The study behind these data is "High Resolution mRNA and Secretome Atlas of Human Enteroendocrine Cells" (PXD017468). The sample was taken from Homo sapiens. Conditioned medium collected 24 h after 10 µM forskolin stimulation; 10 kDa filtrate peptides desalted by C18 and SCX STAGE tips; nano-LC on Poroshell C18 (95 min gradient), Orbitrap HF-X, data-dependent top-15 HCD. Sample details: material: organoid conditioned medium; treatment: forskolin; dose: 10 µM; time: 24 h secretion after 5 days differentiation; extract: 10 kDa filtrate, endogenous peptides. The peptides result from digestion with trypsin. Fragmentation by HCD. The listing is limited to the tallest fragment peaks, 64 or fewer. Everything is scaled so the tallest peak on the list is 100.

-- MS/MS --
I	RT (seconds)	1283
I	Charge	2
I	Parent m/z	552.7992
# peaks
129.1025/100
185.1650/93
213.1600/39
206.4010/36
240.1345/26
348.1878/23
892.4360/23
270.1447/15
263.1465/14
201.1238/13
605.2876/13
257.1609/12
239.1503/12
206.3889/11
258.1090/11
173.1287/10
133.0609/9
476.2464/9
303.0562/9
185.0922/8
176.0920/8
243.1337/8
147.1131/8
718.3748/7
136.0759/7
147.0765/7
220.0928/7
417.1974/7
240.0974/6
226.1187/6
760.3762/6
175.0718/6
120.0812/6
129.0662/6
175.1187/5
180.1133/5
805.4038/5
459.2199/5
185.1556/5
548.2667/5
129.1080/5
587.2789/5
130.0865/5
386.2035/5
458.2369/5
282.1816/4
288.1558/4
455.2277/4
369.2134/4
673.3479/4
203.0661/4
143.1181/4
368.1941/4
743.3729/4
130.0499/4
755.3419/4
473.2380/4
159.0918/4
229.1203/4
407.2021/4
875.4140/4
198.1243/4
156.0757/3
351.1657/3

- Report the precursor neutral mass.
  1103.584 Da, where the mass equals 2 times (m/z − 1.00728).

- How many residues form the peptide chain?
  Residue count: 10.

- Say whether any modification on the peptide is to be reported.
  No, there is none to report.

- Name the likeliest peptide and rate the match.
  VLSSIEQKSN 0.99

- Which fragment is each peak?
  133.0609: y1, 185.1650: a2, 203.0661: y2-NH3, 213.1600: b2, 220.0928: y2, 270.1447: int(LSS-H2O), 282.1816: b3-H2O, 288.1558: int(LSS), 348.1878: y3, 368.1941: int(EQK-H2O), 369.2134: b4-H2O, 386.2035: int(EQK), 417.1974: int(SSIE), 458.2369: y4-H2O, 459.2199: y4-NH3, 473.2380: int(EQKS), 476.2464: y4, 587.2789: y5-H2O, 605.2876: y5, 718.3748: y6, 805.4038: y7, 875.4140: y8-NH3, 892.4360: y8

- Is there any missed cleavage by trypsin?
  Yes, 1; the enzyme did not cut after K8.